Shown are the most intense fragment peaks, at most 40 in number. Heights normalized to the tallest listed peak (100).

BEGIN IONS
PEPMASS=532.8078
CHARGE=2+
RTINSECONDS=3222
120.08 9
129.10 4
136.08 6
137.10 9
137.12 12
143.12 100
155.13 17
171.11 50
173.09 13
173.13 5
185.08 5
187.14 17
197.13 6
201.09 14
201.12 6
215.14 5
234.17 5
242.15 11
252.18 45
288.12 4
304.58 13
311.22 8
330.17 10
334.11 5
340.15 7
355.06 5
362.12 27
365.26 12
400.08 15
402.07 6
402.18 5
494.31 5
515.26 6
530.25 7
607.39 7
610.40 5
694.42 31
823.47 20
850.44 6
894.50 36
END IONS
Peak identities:
137.12: y1-H2O
143.12: a2
155.13: y1
171.11: b2
173.09: internal AE-CO
173.13: internal SL-CO
201.09: internal AE
201.12: internal SL
234.17: y2-H2O
242.15: b3
252.18: y2
288.12: internal AES
330.17: internal ESL
365.26: y3
494.31: y4
607.39: y5
694.42: y6
823.47: y7
894.50: y8
Best candidate: GLAESLELPK(+8)
Chance of being right: 0.99
Competing matches: none
Chemical formula: C41[13C]6H81N9[15N]2O16 | Monoisotopic mass: 1063.6005 Da | Precursor error: +0.5 ppm | Share of listed intensity explained: 70% | Cleavages seen: 8 of 9 | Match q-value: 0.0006 | Protein's organism: Homo sapiens | Neutral mass: 1063.601 Da | Residues the ladder does not order: G1-L2

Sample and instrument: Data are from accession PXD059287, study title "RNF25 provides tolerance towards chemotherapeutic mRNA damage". Sample source (organism): Homo sapiens. Recorded for this sample: strain: HAP1; material: cells; dose: 5 µM; time: 4 hours; extract: diGly (ubiquitin remnant) peptide enrichment. Proteins were proteolysed with trypsin. The mass spectrometer used was Q Exactive Plus, with HCD as the fragmentation method.